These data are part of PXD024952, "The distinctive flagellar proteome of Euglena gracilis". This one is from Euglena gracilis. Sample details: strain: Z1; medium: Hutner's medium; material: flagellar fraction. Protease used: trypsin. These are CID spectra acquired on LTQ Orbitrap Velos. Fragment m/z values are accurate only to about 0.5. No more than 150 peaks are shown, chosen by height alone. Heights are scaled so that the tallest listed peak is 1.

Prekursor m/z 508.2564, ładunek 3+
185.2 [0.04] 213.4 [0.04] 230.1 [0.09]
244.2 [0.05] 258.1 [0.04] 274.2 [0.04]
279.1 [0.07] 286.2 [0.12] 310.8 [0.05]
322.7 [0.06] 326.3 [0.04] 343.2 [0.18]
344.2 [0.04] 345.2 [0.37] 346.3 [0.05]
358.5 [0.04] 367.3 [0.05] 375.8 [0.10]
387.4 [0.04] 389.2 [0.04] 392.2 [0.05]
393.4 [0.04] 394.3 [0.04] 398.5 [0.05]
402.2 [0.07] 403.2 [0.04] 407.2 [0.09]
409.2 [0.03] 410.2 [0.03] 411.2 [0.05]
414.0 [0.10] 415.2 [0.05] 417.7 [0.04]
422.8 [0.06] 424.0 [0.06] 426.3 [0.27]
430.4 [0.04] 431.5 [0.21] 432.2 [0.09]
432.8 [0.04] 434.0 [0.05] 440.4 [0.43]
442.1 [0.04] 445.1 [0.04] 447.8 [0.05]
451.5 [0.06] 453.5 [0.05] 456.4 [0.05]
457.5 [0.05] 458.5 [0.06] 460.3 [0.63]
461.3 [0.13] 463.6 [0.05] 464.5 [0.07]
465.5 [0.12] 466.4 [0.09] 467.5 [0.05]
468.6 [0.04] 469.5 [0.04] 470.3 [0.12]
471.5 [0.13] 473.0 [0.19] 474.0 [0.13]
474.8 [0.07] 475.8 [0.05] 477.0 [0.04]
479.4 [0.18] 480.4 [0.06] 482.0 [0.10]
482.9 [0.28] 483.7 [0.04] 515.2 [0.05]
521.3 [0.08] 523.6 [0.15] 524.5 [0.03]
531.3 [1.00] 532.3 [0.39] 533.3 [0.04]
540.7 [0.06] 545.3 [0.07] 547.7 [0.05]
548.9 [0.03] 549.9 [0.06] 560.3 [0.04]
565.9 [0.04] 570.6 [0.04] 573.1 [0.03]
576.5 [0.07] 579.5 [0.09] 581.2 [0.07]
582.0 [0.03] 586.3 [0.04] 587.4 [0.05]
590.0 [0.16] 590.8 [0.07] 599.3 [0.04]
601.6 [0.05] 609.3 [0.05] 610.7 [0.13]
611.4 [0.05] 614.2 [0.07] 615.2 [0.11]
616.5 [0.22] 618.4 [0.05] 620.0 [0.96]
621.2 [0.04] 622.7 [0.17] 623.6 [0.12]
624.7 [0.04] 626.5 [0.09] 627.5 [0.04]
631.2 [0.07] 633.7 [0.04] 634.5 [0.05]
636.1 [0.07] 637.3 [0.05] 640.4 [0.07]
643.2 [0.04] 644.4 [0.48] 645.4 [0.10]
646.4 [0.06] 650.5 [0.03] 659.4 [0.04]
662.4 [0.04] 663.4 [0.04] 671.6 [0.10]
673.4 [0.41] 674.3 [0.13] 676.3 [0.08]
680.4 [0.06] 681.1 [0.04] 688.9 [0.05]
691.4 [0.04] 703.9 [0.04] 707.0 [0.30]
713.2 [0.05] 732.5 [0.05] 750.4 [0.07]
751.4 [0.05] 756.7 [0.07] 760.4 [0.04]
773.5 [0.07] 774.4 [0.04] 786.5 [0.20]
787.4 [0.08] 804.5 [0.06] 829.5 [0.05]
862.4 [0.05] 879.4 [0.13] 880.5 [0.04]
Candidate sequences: not identified